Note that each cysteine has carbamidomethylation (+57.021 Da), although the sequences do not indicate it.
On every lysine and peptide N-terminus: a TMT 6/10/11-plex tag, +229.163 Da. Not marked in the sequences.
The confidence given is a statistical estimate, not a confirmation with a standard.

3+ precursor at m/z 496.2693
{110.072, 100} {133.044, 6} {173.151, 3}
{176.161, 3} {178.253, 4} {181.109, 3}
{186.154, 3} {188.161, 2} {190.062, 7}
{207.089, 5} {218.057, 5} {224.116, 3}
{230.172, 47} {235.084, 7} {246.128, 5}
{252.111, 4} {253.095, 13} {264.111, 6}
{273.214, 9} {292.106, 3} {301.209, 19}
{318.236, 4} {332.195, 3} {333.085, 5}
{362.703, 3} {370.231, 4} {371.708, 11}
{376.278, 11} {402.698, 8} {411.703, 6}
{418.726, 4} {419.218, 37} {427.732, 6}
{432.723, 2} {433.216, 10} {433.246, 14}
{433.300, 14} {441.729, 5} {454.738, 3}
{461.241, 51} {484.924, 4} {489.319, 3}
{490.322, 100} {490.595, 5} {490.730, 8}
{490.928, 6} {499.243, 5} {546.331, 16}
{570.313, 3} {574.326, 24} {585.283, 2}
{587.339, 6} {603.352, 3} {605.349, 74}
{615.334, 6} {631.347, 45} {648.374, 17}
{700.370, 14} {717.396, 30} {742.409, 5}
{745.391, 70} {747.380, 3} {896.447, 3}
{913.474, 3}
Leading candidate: ACLGNHDGGK
Assignment confidence: confident
Alternatives: nothing close
PTMs: only the fixed ones
Elemental formula: C56[13C]8H105N17[15N]2O19S
Theoretical neutral mass: 1485.7764 Da
Precursor mass error: +6.5 ppm
Intensity explained: 80%
Bonds covered: 9 of 9
Precursor neutral mass: 1485.786 Da
Specificity: one end was not made by the enzyme
Ion assignments: immonium H = 110.07; y3 = 490.32; y4 = 605.35; b5 = 745.39; b2 = 461.24; whole tag = 230.17; b4 = 631.35; a5 = 717.40; b3 = 574.33; b1 = 301.21; a3 = 546.33; a2 = 433.25; y2 = 433.30; int HD = 253.10; y1 = 376.28; y5^2 = 371.71; b6-17^2 = 433.22; a1 = 273.21; b7-17^2 = 490.73; y4-18 = 587.34; precursor-17^3 13C = 490.93; immonium C(cam) = 133.04; precursor-17^3 = 490.60; y5 = 742.41; b7^2 = 499.24; b6^2 = 441.73; int NH = 252.11; a4 = 603.35; y7-17 = 896.45; y5-18^2 = 362.70; y7 = 913.47; int NH-28 = 224.12; b6-18^2 = 432.72; y9-17^2 = 585.28

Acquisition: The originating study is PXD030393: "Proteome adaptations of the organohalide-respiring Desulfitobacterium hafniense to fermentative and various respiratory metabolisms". The sample originates from Desulfitobacterium hafniense DCB-2. Recorded for this sample: strain: DCB-2; material: cells; extract: OFF-Gel peptide fraction; fraction: 09. Proteolysis was carried out with trypsin. Mass spectrometer: Orbitrap Fusion Lumos. Fragmentation method: HCD.